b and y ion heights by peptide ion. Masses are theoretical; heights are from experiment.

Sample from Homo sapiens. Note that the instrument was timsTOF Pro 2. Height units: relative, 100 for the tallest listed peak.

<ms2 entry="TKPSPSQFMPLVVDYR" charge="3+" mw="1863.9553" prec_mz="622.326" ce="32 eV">
<mass_to_charge>230.150 338.182 363.693 414.235 431.245 437.227 453.209 502.747 511.287 551.273 552.278 598.320 634.329 651.346 726.371 726.378 764.397 764.430 769.887 818.414 861.483 873.446 992.523 1004.487 1139.592 1451.735</mass_to_charge>
<y>8 15 11 7 20 15 11 16 10 14 22 9 14 26 27 17 7 16 20 13 100 30 7 13 5 3</y>
<annotation>"b2" "y2" "b7^2" "b4" "y7^2" "b8^2" "y3" "b9^2" "b5" "b10^2" "y4" "b6" "y10^2" "y5" "y12^2" "b7" "b14^2" "y6" "y13^2" "y14^2" "y7" "b8" "y8" "b9" "y9" "y12"</annotation>
</ms2>

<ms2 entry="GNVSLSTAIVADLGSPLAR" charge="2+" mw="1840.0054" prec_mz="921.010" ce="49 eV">
<mass_to_charge>271.140 358.172 456.293 471.256 543.325 558.288 600.346 659.336 713.430 730.373 828.457 843.457 899.495 942.525 998.563 1111.647 1182.684 1241.674 1283.732 1370.764 1483.848 1570.880</mass_to_charge>
<y>45 100 64 38 34 23 35 40 76 13 63 54 91 35 44 61 31 44 18 59 18 24</y>
<annotation>"b3" "b4" "y4" "b5" "y5" "b6" "y6" "b7" "y7" "b8" "y8" "b9" "y9" "b10" "y10" "y11" "y12" "b13" "y13" "y14" "y15" "y16"</annotation>
</ms2>

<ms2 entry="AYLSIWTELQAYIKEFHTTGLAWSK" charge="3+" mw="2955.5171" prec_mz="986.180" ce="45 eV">
<mass_to_charge>235.108 348.192 420.224 435.224 491.261 548.308 574.298 604.345 661.367 702.867 734.387 762.414 835.435 840.953 863.462 876.459 940.489 964.477 997.031 1000.521 1061.552 1077.562 1112.076 1148.586 1205.115 1205.620 1261.658 1305.174 1404.727 1405.713 1443.247</mass_to_charge>
<y>23 33 59 77 44 40 46 29 16 45 47 34 24 5 25 44 35 28 27 51 24 50 38 12 100 48 39 83 23 45 28</y>
<annotation>"b2" "b3" "y3" "b4" "y4" "b5" "y10^2" "y5" "y6" "y12^2" "b6" "y7" "b7" "b14^2" "y8" "y15^2" "y16^2" "b8" "y17^2" "y9" "y18^2" "b9" "y19^2" "b19^2" "y20^2" "b10" "y21^2" "y22^2" "y12" "b24^2" "y24^2"</annotation>
</ms2>

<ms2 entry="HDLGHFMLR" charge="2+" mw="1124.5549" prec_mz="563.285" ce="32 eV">
<mass_to_charge>253.093 366.177 419.243 423.199 560.258 566.312 703.371 707.326 760.392 838.366 873.476 951.451 988.503</mass_to_charge>
<y>53 38 20 23 31 26 17 65 100 23 87 28 36</y>
<annotation>"b2" "b3" "y3" "b4" "b5" "y4" "y5" "b6" "y6" "b7" "y7" "b8" "y8"</annotation>
</ms2>

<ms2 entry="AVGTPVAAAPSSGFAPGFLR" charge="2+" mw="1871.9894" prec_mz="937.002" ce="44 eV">
<mass_to_charge>329.182 492.293 525.303 589.346 596.340 667.377 738.414 807.451 835.467 864.473 1038.537 1135.589 1206.627 1277.664 1284.658 1348.701 1544.822</mass_to_charge>
<y>50 81 77 100 91 56 84 76 56 44 28 63 68 53 44 48 74</y>
<annotation>"b4" "y4" "b6" "y5" "b7" "b8" "b9" "y7" "b10" "y8" "y10" "y11" "y12" "y13" "b15" "y14" "y16"</annotation>
</ms2>

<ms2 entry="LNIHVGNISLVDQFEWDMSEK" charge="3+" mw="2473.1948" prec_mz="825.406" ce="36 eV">
<mass_to_charge>228.134 474.767 478.277 531.309 580.843 609.255 657.769 702.386 748.410 775.920 795.334 861.494 924.377 948.526 1056.515 1061.610 1071.445 1160.679 1199.504 1314.531</mass_to_charge>
<y>49 64 100 63 61 33 85 61 63 56 46 35 7 43 14 57 47 20 14 49</y>
<annotation>"b2" "b9^2" "b4" "b10^2" "b11^2" "y5" "y10^2" "b13^2" "b7" "b14^2" "y6" "b8" "y7" "b9" "b18^2" "b10" "y8" "b11" "y9" "y10"</annotation>
</ms2>

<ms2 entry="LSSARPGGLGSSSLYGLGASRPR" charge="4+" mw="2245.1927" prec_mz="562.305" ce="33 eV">
<mass_to_charge>272.172 288.155 363.698 378.727 407.238 428.273 488.770 515.294 515.305 535.783 545.312 579.299 586.342 588.828 612.346 632.344 643.363 669.368 675.860 704.371 717.373 726.389 756.448 760.913 789.423 802.426 813.469 817.934 839.473 866.455 866.460 896.495 944.511 976.532 983.527 1070.559 1089.616 1157.591 1176.648 1270.675 1350.712</mass_to_charge>
<y>30 34 33 49 37 30 33 43 17 28 26 49 29 35 15 58 73 21 26 32 3 56 21 32 18 23 66 33 39 100 69 39 23 23 17 31 18 7 7 14 10</y>
<annotation>"y2" "b3" "b8^2" "y7^2" "y8^2" "y3" "y9^2" "b5" "y4" "b12^2" "y10^2" "b13^2" "y5" "y11^2" "b6" "y12^2" "y6" "b7" "y13^2" "y14^2" "b15^2" "b8" "y7" "y15^2" "y16^2" "b17^2" "y8" "y17^2" "b9" "b19^2" "y18^2" "b10" "y19^2" "y9" "b11" "b12" "y10" "b13" "y11" "b14" "y13"</annotation>
</ms2>

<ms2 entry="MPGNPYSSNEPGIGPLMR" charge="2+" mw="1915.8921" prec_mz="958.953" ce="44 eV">
<mass_to_charge>400.165 497.218 516.296 573.318 660.281 686.402 743.423 747.313 834.345 840.476 948.388 969.519 1077.431 1083.562 1170.594 1257.626 1344.589 1517.742</mass_to_charge>
<y>100 58 23 77 73 65 63 29 61 71 74 80 9 53 81 22 71 68</y>
<annotation>"b4" "b5" "y4" "y5" "b6" "y6" "y7" "b7" "b8" "y8" "b9" "y9" "b10" "y10" "y11" "y12" "b13" "y14"</annotation>
</ms2>

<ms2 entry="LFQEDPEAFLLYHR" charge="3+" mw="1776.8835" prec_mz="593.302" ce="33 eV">
<mass_to_charge>312.178 389.218 424.742 475.241 524.782 573.309 588.325 630.822 633.288 695.344 701.409 759.373 802.393 832.907 848.478 859.383 919.515 930.420 1048.557 1077.489 1145.610 1260.637</mass_to_charge>
<y>62 41 48 82 76 100 51 64 37 38 56 56 37 49 85 41 5 31 30 20 18 49</y>
<annotation>"y2" "b3" "y6^2" "y3" "y8^2" "y9^2" "y4" "y10^2" "b5" "y11^2" "y5" "y12^2" "b13^2" "y13^2" "y6" "b7" "y7" "b8" "y8" "b9" "y9" "y10"</annotation>
</ms2>

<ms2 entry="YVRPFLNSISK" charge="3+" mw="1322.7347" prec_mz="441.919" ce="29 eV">
<mass_to_charge>234.145 347.229 419.240 434.261 516.293 531.309 548.304 580.843 661.388 663.361 776.445 890.488 905.509 977.520</mass_to_charge>
<y>54 22 42 61 42 66 40 60 53 100 56 87 25 28</y>
<annotation>"y2" "y3" "b3" "y4" "b4" "y9^2" "y5" "y10^2" "y6" "b5" "b6" "b7" "y8" "b8"</annotation>
</ms2>

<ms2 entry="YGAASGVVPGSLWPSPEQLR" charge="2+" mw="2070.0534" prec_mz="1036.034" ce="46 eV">
<mass_to_charge>292.129 363.166 450.198 507.220 545.304 606.288 642.357 705.357 729.389 802.409 826.442 859.431 946.463 1012.521 1059.547 1125.605 1212.637 1245.626 1366.711 1429.711 1465.780 1564.848</mass_to_charge>
<y>100 22 29 30 45 35 22 36 15 34 42 4 33 19 36 25 25 17 21 7 20 28</y>
<annotation>"b3" "b4" "b5" "b6" "y4" "b7" "y5" "b8" "y6" "b9" "y7" "b10" "b11" "y8" "b12" "y9" "y10" "b13" "y12" "b15" "y13" "y14"</annotation>
</ms2>